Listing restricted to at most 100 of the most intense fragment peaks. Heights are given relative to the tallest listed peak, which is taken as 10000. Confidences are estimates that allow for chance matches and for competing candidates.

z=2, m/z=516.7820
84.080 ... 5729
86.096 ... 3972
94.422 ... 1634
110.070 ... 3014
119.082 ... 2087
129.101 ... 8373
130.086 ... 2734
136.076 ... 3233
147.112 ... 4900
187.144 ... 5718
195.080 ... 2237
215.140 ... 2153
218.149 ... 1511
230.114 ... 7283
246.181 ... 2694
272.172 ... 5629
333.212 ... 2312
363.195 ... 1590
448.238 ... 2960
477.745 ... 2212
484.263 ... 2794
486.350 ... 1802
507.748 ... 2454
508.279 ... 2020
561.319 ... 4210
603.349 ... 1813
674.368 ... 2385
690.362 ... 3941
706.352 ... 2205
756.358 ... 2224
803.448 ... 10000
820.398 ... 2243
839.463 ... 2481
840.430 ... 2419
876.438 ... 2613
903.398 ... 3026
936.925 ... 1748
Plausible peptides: {"TQLELN[+0.9840]SVK": "secure, 99%"}
Modified residues: deamidation on N6; Molecular formula: C44H77N11O17; Calculated mass: 1031.5499 Da; Mass error: -0.4 ppm; Measured neutral mass: 1031.549 Da; Order not shown by the fragments: T1-Q2
Marked peaks: y1 147.112; y2 246.181; y3 333.212; y4 448.238; y5 561.319; y6 690.362; y7 803.448; b2 230.114; y1-H2O 129.101; y1-NH3 130.086; immonium K-NH3 84.080; immonium L/I 86.096

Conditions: Experimental condition: organism: Saccharomyces cerevisiae. The digesting enzyme was trypsin. Frag. method: HCD.